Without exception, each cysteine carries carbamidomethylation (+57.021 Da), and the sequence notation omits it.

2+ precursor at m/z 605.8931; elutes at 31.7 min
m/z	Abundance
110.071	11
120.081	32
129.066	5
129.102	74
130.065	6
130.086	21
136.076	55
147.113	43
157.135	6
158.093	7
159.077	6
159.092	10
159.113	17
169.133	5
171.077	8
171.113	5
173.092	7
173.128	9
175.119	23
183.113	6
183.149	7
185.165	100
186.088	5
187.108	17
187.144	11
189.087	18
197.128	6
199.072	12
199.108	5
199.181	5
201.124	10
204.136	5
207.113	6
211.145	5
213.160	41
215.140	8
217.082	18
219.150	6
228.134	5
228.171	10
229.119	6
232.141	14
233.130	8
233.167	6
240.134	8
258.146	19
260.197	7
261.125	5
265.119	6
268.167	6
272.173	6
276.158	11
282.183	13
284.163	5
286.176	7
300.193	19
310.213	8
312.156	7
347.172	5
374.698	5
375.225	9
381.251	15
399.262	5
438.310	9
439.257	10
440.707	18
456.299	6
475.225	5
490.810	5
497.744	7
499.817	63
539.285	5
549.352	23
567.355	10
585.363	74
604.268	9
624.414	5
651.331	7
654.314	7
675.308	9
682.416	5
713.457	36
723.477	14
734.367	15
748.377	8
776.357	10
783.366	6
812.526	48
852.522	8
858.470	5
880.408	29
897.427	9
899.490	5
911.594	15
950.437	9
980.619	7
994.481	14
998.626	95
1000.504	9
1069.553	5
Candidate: LVSVVKPIVEK
Confidence: 99%
Modified residues: none; Chemical formula: C57H103N13O15; Theoretical neutral mass: 1209.7697 Da; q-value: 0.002; Observed mass: 1209.772 Da; Order not fixed by the main ion series: none
Ions assigned:
- 185.165: a2
- 998.626: y9
- 585.363: y5
- 129.102: y1-H2O
- 499.817: y9++
- 812.526: y7
- 147.113: y1
- 213.160: b2
- 713.457: y6
- 549.352: y10++
- 130.086: y1-NH3
- 300.193: b3
- 258.146: y2-H2O
- 159.113: int(VS-CO)
- 187.108: int(VS)
- 911.594: y8
- 381.251: b4-H2O
- 723.477: b7
- 282.183: b3-H2O
- 276.158: y2
- 201.124: int(VE-CO)
- 567.355: y5-H2O
- 228.171: int(VK)
- 439.257: int(PIVE)
- 375.225: y3
- 438.310: int(VKPI)
- 310.213: int(PIV)
- 183.149: int(PI-CO)
- 286.176: int(VSV)
- 980.619: y9-H2O
- 456.299: y8++
- 229.119: int(VE)
- 268.167: int(VSV-H2O)
- 490.810: y9-H2O++
- 211.145: int(PI)
- 399.262: b4

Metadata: Metaproteomic survey of the coral holobiont in nine reef-building coral species sampled as apparently healthy colonies or colonies with Stony Coral Tissue Loss Disease (SCTLD), to find molecular traits of disease progression shared across species. The runs here cover six species. Sample conditions: organism: Meandrina meandrites; material: coral nubbin (tissue with skeleton). The protease here was trypsin. Instrument for these spectra: Orbitrap Fusion Lumos.